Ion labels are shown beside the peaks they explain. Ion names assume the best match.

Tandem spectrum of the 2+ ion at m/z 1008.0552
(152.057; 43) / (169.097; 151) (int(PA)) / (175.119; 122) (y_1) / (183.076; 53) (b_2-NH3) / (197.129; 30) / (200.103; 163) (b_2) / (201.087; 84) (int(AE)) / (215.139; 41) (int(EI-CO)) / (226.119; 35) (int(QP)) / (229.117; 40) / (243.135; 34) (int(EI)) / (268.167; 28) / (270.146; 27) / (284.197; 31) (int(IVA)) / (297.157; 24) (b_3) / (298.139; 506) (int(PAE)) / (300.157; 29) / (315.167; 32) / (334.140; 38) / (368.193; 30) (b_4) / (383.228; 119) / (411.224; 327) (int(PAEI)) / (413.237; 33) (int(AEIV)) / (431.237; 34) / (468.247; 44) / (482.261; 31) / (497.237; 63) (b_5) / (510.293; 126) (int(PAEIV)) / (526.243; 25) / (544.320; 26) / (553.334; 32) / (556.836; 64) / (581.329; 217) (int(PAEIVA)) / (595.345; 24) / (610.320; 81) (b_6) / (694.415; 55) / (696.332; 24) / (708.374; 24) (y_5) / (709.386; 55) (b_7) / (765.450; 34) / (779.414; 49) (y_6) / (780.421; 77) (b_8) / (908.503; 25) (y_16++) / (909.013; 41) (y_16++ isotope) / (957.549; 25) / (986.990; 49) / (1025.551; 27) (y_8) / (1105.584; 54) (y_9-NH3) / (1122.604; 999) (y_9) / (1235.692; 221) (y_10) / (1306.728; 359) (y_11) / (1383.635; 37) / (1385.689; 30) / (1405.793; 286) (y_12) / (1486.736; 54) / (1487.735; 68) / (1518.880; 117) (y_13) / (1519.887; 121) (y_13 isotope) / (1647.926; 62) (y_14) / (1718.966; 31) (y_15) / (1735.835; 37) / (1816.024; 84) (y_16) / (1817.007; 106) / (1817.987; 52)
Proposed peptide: AQPAEIVALPFVAQNYKR [almost certain]
Chemical formula: C93H147N25O25 | Theoretical neutral mass: 2014.1000 Da | Mass error: -2.1 ppm | Backbone bonds with an ion: 12 of 17 | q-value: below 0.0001 | Protein match: aminomethyltransferase (gcvT, Q5LLH0) | Position in protein: 348-365 | Organism: Ruegeria pomeroyi | Measured neutral mass: 2014.096 Da

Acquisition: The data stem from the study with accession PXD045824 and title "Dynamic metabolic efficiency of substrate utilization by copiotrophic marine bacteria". Organisms in this study: Alteromonas macleodii and Ruegeria pomeroyi DSS-3. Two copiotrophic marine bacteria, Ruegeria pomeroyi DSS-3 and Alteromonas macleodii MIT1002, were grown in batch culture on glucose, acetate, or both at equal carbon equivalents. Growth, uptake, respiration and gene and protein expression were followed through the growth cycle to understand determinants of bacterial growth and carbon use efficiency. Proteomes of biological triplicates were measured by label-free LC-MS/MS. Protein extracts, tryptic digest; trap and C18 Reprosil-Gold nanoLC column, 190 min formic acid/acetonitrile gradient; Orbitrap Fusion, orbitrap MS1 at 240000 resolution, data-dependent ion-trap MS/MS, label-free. Sample details: strain: DSS-3; material: cells; medium: glucose + acetate. The proteins were cleaved with trypsin. The peptides were measured on Orbitrap Fusion.